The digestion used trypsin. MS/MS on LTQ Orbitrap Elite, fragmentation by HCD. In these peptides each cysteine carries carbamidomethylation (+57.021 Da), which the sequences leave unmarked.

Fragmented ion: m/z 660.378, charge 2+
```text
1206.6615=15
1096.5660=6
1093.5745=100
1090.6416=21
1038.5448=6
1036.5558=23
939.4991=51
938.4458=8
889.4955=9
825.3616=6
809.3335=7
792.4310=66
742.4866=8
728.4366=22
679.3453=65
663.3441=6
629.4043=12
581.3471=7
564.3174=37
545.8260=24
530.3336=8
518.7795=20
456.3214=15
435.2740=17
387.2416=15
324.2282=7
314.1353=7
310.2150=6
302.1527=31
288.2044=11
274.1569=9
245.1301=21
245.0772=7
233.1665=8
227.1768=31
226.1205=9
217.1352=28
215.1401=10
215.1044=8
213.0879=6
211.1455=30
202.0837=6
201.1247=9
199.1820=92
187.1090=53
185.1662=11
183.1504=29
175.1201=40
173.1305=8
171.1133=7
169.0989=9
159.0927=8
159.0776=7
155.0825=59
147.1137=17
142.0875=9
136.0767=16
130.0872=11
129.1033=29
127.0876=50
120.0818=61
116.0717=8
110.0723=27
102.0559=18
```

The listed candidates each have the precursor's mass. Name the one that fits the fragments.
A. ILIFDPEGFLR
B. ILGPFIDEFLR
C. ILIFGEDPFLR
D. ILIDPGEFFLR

B, i.e. ILGPFIDEFLR. Match counts for b and y ions: 6 for A, 12 for B, 6 for C and 6 for D.

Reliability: 99%
What each peak is:
immonium E: 102.0559
immonium F: 120.0818
GP-CO internal: 127.0876
GP internal: 155.0825
LG internal: 171.1133
y1: 175.1201
a2: 199.1820
PF-CO internal: 217.1352
b2: 227.1768
DE internal: 245.0772
PF internal: 245.1301
y2: 288.2044
GPF internal: 302.1527
y3: 435.2740
y8(2+): 518.7795
y4: 564.3174
y5: 679.3453
y6: 792.4310
y7: 939.4991
y8: 1036.5558
y9: 1093.5745
y10: 1206.6615